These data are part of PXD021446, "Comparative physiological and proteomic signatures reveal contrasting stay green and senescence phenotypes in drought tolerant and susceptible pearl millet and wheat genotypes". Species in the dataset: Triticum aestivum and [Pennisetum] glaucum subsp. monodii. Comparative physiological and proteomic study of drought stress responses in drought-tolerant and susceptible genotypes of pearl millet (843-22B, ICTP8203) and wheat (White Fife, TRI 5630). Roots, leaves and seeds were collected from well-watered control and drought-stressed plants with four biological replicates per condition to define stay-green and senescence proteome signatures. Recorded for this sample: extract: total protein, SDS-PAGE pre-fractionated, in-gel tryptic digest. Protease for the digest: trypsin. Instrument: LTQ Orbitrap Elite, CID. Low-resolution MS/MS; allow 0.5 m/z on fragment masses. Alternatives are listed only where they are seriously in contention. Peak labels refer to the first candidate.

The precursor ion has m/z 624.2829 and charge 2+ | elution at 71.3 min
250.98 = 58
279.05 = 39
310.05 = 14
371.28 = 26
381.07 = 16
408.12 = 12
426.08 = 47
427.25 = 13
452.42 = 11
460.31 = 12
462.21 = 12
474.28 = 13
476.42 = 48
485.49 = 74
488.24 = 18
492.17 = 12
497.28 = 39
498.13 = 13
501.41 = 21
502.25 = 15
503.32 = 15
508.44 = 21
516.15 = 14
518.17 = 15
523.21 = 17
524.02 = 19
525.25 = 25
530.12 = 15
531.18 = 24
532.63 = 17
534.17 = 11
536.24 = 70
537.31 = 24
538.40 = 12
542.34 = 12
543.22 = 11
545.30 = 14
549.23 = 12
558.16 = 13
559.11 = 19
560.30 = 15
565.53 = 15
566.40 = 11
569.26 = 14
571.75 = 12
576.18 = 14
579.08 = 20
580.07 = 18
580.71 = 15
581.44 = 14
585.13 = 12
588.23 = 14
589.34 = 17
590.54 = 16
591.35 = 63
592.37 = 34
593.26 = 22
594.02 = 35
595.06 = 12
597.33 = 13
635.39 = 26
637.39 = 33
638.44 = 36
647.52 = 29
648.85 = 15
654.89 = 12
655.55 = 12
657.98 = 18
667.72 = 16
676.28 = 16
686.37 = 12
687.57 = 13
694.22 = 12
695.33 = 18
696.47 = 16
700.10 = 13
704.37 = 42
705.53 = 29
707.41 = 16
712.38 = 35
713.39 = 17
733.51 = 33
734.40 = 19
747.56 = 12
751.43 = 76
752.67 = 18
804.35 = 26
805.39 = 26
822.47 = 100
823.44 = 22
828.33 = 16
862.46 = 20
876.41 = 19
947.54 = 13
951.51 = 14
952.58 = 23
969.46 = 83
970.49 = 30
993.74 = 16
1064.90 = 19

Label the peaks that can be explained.
- y4, 536.24
- y5, 637.39
- y6, 751.43
- y7, 822.47
- y8, 969.46
- y8^2, 485.49
- b2, 279.05
- b3, 426.08
- b4, 497.28
- b6, 712.38
- y7-NH3, 805.39
- y8-H2O, 951.51
- b3-H2O, 408.12
- b6-NH3, 695.33
- b3+i, 427.25
- b4+i, 498.13
- y4+i, 537.31
- b6+i, 713.39
- y7+i, 823.44
- y8+i, 970.49

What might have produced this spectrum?
DYFANTPEYK (confidence 99%)

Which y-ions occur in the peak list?
y4, y5, y6, y7 and y8.

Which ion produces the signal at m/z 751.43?
m/z: 751.43 | Ion: y6 | Description: the last 6 residues (NTPEYK), charge 1+